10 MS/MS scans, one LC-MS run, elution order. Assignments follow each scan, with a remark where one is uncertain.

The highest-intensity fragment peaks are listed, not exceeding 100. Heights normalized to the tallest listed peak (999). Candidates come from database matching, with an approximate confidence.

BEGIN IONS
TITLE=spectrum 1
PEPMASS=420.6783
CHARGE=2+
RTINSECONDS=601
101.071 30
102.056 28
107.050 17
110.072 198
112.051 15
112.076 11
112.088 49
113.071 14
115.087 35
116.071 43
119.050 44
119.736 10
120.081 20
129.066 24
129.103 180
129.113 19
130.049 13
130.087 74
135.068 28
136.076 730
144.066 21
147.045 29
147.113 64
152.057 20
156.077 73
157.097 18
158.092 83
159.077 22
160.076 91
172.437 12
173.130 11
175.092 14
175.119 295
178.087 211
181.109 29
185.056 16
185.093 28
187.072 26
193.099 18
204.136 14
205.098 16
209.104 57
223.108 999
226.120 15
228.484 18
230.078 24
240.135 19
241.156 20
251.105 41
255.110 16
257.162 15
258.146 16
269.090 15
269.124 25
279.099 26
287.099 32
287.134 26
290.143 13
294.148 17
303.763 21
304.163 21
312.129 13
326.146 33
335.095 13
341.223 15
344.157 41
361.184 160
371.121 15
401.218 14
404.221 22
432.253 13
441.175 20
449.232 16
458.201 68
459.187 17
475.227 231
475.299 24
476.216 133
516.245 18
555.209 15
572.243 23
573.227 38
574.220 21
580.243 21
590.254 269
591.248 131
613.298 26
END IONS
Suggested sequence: SYDNGER
Certainty: 85%
Modifications: none; From protein: cAMP-dependent protein kinase type II regulatory subunit (Pka-R2, P81900)
Matched peaks: imm(E) 102.056, imm(R-17) 112.088, imm(R) 129.113, imm(Y) 136.076, y1-17 158.092, internal GE-28 159.077, y1 175.119, internal GE 187.072, a2 223.108, internal DN 230.078, b2 251.105, internal YD 279.099, internal DNG 287.099, y2-17 287.134, y2 304.163, y3-17 344.157, y3 361.184, y4-17 458.201, y4 475.227, y5-18 572.243, y5-17 573.227, y5 590.254

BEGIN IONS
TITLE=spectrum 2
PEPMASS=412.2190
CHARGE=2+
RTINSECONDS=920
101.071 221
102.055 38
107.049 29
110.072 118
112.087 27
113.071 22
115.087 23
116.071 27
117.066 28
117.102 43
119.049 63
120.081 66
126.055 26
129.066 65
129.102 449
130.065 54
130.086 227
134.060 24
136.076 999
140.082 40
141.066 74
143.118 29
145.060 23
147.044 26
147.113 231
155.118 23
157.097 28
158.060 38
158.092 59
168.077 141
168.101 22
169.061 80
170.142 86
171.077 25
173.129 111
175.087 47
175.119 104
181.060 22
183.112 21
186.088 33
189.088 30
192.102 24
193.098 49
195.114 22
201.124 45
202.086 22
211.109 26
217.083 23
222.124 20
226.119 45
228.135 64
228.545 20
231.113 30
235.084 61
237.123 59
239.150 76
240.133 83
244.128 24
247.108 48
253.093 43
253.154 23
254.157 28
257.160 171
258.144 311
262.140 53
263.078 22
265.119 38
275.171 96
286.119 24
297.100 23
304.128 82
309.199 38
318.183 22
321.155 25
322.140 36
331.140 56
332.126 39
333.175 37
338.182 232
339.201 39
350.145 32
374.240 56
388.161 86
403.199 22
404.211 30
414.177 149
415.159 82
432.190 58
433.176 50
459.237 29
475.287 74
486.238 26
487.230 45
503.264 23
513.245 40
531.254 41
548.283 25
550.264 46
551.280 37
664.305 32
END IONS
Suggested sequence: QGYTVQK
Certainty: 85%
Modifications: none; From protein: Angiotensin-converting enzyme-related protein (Acer, Q9VLJ6)
Matched peaks: a1 101.071, y1-18 129.102, y1-17 130.086, imm(Y) 136.076, y1 147.113, a2 158.092, b2-18 168.077, b2-17 169.061, b2 186.088, y2-18 257.160, y2-17 258.144, y2 275.171, internal GYT-18 304.128, a3 321.155, internal GYT 322.140, b3-18 331.140, b3-17 332.126, y3 374.240, b4-18 432.190, b4-17 433.176, y4 475.287, b5-18 531.254

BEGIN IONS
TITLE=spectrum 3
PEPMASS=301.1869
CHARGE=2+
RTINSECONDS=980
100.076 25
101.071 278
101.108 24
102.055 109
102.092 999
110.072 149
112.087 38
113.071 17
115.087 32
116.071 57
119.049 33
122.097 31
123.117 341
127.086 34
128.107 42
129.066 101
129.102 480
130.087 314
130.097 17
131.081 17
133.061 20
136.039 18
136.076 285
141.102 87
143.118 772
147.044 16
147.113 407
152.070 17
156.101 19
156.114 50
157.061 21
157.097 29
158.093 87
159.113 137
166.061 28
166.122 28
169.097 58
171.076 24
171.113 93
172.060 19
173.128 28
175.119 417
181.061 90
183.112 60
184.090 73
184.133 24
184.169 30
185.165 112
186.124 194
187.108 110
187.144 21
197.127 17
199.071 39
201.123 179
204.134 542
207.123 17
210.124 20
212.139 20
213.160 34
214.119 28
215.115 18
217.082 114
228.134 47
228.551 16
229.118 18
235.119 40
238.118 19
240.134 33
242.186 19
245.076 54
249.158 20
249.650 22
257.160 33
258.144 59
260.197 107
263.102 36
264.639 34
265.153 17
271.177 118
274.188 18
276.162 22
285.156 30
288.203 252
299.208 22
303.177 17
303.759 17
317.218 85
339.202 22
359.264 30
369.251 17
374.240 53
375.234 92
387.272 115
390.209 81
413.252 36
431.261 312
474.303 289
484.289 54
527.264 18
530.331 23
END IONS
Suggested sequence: AVGGLGK
Certainty: 90%
Modifications: none; From protein: Dermcidin (DCD, P81605)
Matched peaks: imm(K) 101.108, y1-18 129.102, y1-17 130.087, a2 143.118, y1 147.113, b2 171.113, y2-18 186.124, y2-17 187.108, y2 204.134, b3-18 210.124, internal VGG 214.119, b3 228.134, a4 257.160, b4 285.156, y3-18 299.208, y3 317.218, y4 374.240, y5 431.261, y6 530.331

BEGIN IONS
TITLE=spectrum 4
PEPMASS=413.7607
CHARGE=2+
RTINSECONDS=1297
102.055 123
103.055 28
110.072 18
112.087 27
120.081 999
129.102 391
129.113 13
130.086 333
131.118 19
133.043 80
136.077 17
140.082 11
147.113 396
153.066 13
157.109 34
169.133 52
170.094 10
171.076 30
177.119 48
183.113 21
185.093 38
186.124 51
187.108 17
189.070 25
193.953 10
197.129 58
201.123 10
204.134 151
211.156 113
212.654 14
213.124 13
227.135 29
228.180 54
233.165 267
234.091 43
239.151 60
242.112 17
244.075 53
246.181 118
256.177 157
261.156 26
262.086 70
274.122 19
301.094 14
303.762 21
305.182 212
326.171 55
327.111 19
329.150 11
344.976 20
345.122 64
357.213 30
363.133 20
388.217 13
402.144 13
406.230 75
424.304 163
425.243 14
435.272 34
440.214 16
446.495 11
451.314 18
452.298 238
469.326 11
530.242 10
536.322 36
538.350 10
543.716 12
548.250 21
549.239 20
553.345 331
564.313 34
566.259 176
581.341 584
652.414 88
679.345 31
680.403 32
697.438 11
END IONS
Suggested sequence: RVPVEVK
Certainty: 50%
Matched peaks: imm(E) 102.055, imm(R-17) 112.087, y1-18 129.102, a1 129.113, y1-17 130.086, y1 147.113, a2 228.180, b2-17 239.151, y2 246.181, b2 256.177, internal PVE 326.171, y3-18 357.213, a4 424.304, b4-17 435.272, b4 452.298, a5 553.345, b5-17 564.313, b5 581.341, a6 652.414, b6 680.403
Another precursor seems to contribute: FIC[+57.0215]TTGK, 2+, precursor 413.71. Ions: y2 204.134, y3 305.182, y4 406.230, y5 566.259, y6 679.345

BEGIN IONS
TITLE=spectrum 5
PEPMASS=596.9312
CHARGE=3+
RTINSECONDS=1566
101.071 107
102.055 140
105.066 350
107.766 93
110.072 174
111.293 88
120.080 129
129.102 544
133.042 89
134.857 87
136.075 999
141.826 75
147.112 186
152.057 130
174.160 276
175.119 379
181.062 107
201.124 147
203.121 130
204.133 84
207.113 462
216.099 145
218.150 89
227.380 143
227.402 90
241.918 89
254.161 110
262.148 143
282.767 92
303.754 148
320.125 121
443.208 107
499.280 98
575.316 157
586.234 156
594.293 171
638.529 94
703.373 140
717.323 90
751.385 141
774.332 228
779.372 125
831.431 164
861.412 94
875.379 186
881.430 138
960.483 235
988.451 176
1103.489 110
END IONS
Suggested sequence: SQPGC[+57.0215]GVDLTGSC[+57.0215]AHSR
Certainty: 95%
Modifications: carbamidomethylation on C5 and carbamidomethylation on C13; From protein: RE23868p (Dmel\CG6295, Q9VB93)
Matched peaks: imm(Q) 101.071, imm(H) 110.072, imm(C(cam)) 133.042, y1 175.119, b2 216.099, y2 262.148, y6 717.323, y7 774.332, y8 875.379, y9 988.451, y10 1103.489

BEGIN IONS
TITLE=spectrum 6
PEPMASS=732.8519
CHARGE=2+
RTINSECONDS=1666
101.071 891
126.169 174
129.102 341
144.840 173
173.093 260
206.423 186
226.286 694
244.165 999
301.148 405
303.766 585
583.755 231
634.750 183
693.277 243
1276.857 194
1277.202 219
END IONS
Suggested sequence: TAQVETSGGQFDPK
Certainty: 60%
Matched peaks: imm(Q) 101.071, y1-18 129.102, b2 173.093, y2 244.165, b3 301.148

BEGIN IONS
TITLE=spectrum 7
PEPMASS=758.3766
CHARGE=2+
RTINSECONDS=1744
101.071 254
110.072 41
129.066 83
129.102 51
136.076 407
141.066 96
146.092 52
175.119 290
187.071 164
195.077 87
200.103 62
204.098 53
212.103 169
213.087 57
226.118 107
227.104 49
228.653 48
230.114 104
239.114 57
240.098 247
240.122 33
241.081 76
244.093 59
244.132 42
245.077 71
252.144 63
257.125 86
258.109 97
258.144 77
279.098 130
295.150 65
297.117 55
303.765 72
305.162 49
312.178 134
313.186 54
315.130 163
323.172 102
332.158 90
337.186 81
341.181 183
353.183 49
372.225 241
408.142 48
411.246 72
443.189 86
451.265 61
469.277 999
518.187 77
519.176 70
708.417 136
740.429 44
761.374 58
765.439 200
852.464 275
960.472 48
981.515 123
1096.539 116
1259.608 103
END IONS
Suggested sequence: ADQQIAQYEPPQK
Certainty: 98%
Modifications: none; From protein: Guanine nucleotide-binding protein subunit beta-2 (Gbeta76C, P29829)
Matched peaks: imm(Q) 101.071, y1-18 129.102, imm(Y) 136.076, b2 187.071, y2-17 258.144, b3-18 297.117, internal QIA 313.186, b3 315.130, internal PPQ 323.172, y3 372.225, b4 443.189, y4-18 451.265, y4 469.277, y6 761.374, y8 960.472
Another precursor seems to contribute: QEYDESGPSIVHR, 2+, precursor 758.85. Ions: y1 175.119, b2 258.109, y2 312.178, y3 411.246, y6 708.417, y7 765.439, y8 852.464, y9 981.515, y10 1096.539, y11 1259.608

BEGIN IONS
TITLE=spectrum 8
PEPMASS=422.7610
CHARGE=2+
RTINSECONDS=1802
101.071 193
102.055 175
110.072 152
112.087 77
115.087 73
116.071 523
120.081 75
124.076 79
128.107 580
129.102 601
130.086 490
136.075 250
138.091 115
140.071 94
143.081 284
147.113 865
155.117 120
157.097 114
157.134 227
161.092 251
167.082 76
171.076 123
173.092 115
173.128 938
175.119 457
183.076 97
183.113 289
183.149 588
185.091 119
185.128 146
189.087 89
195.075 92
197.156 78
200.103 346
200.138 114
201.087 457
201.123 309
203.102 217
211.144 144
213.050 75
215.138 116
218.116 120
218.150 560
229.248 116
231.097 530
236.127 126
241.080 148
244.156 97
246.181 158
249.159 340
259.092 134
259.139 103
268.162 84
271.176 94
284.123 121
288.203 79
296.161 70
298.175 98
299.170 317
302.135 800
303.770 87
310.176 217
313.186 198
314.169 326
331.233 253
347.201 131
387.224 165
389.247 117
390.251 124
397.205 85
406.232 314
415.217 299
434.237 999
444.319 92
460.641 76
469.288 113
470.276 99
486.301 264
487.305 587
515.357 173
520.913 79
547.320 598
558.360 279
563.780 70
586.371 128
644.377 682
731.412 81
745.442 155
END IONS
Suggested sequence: VTEALIAK
Certainty: 95%
Modifications: none; From protein: Odorant-binding protein 44a, isoform A (Obp44a, Q7K084)
Matched peaks: imm(E) 102.055, y1-18 129.102, y1-17 130.086, y1 147.113, a2 173.128, b2-18 183.113, y2-18 200.138, b2 201.123, y2 218.150, y3 331.233, y4 444.319, y5 515.357, y7 745.442

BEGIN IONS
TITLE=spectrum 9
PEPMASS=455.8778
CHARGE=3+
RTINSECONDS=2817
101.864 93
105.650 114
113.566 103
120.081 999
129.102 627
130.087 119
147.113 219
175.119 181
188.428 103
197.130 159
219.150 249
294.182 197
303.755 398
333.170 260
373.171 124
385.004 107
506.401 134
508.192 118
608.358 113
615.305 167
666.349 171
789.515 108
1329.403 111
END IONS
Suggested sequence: none found

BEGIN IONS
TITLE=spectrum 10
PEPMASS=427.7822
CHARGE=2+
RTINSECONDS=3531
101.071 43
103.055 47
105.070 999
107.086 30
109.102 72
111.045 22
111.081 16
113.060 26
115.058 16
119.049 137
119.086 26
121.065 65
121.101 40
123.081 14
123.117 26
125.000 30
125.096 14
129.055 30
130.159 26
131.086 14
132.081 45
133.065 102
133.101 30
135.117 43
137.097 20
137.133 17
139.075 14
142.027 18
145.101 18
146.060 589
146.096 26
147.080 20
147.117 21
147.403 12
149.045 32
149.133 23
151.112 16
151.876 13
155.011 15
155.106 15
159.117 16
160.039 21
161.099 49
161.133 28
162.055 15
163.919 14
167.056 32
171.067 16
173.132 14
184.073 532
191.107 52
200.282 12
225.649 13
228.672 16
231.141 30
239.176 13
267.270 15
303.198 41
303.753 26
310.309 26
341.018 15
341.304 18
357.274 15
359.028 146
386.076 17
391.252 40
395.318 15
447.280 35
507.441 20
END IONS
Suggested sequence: no peptide assigned

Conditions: The sample originates from Drosophila melanogaster. Recorded for this sample: extract: affinity pull-down. Protease: trypsin. Fragment spectra were generated by HCD and measured on Q Exactive.